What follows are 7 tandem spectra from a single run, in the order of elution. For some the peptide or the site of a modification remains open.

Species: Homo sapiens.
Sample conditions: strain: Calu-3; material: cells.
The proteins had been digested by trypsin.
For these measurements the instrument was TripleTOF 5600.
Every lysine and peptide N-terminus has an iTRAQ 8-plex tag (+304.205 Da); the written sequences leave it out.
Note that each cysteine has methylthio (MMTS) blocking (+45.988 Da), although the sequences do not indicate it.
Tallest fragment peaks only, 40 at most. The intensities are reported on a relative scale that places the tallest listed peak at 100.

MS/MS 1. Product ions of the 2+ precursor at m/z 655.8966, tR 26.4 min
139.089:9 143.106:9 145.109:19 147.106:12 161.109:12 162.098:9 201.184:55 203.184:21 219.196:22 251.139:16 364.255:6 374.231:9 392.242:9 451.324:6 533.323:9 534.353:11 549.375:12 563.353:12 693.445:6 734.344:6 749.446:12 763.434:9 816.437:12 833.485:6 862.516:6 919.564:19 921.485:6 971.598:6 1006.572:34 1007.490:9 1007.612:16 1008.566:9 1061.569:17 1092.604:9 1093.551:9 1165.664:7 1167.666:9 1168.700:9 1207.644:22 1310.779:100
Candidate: SGLGSGPK [fairly high]
Calculated mass: 1309.7815 Da
Assignments: 919.564 (y7+) | 749.446 (y5+) | 534.353 (a3+) | 763.434 (b6+) | 392.242 (b1+) | 364.255 (a1+) | 451.324 (y1+) | 862.516 (y6+)

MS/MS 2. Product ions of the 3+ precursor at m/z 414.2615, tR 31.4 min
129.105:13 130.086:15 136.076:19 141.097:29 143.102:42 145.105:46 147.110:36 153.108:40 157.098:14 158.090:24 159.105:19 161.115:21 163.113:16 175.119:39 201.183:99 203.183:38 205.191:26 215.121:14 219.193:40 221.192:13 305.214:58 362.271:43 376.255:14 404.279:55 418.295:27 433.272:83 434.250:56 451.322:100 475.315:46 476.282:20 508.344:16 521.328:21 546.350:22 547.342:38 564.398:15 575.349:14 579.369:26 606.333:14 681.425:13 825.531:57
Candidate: none found

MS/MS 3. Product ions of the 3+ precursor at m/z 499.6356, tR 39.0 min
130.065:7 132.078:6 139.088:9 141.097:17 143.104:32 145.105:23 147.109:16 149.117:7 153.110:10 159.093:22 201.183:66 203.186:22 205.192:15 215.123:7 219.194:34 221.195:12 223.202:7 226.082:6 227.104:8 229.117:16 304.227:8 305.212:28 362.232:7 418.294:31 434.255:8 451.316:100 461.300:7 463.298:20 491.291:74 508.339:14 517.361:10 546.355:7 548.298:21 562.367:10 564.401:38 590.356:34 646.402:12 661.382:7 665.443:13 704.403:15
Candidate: WVNQTLK [fairly high]
Calculated mass: 1495.8972 Da
Assignments: 451.316 (y1+) | 491.291 (b1+) | 564.401 (y2+) | 590.356 (b2+) | 305.212 (tag ion) | 159.093 (immonium W) | 463.298 (a1+) | 704.403 (b3+) | 665.443 (y3+) | 562.367 (a2+)

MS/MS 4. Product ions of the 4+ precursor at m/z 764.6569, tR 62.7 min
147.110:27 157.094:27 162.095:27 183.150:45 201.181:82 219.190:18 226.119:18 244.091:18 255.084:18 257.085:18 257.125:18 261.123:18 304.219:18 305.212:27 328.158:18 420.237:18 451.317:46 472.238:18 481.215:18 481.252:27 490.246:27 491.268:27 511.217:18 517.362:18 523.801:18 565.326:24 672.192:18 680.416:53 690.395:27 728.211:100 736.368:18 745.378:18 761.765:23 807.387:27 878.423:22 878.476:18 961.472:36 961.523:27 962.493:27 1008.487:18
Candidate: unknown

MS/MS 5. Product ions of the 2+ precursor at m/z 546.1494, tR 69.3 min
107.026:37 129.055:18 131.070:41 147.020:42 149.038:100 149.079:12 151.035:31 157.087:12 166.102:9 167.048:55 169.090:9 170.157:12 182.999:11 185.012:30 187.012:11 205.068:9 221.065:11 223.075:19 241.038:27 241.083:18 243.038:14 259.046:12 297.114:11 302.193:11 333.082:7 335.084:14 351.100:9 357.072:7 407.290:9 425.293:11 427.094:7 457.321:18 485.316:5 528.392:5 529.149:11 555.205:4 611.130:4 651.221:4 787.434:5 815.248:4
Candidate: none found

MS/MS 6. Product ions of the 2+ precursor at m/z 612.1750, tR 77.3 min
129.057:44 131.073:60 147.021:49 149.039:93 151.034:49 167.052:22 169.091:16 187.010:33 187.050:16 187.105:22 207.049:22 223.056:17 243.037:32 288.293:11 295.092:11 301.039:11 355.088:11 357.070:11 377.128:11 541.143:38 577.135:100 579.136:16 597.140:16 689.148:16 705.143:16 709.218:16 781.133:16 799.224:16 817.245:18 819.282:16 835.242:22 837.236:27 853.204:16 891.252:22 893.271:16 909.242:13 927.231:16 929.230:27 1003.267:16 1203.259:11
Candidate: unknown

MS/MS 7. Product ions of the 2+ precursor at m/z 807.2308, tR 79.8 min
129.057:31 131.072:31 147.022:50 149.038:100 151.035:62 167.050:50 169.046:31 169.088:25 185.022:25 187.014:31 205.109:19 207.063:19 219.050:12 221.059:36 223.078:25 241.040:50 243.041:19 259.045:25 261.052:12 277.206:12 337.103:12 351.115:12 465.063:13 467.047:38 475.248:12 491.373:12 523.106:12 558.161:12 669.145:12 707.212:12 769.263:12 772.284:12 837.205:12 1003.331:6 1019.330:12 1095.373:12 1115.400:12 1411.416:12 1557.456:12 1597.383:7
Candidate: none found